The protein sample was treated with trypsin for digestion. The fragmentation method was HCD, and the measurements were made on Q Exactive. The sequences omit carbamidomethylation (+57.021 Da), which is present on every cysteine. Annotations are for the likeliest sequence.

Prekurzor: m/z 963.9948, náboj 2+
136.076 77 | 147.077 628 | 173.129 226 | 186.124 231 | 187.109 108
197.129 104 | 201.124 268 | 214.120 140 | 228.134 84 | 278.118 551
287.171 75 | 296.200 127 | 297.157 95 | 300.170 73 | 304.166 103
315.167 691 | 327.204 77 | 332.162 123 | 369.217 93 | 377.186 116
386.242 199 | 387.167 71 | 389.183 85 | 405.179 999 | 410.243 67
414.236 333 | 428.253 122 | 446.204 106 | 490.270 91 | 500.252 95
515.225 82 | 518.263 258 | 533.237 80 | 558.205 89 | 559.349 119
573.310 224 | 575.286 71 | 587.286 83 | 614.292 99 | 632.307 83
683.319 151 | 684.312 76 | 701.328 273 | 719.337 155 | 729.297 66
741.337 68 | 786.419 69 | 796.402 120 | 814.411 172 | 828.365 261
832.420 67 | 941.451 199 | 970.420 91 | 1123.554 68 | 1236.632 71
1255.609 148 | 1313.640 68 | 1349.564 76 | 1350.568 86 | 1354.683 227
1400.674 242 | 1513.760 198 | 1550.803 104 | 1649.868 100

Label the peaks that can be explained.
147.077 (y1), 278.118 (y2), 377.186 (y3), 573.310 (y5), 1313.640 (y11), 1400.674 (y12), 1513.760 (y13), 201.124 (b2), 315.167 (b3), 414.236 (b4), 1255.609 (b11), 1354.683 (b12), 1550.803 (b14), 1649.868 (b15), 297.157 (b3-H2O), 173.129 (a2), 287.171 (a3), 386.242 (a4), 186.124 (int(NV-CO)), 197.129 (int(VP)), 214.120 (int(NV)), 228.134 (int(LN)), 296.200 (int(VPV)), 327.204 (int(LNV))

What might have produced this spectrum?
SLNVLSNNEFHVPVVMQ
Estimated confidence: very high

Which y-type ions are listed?
y1, y2, y3, y5, y11, y12 and y13.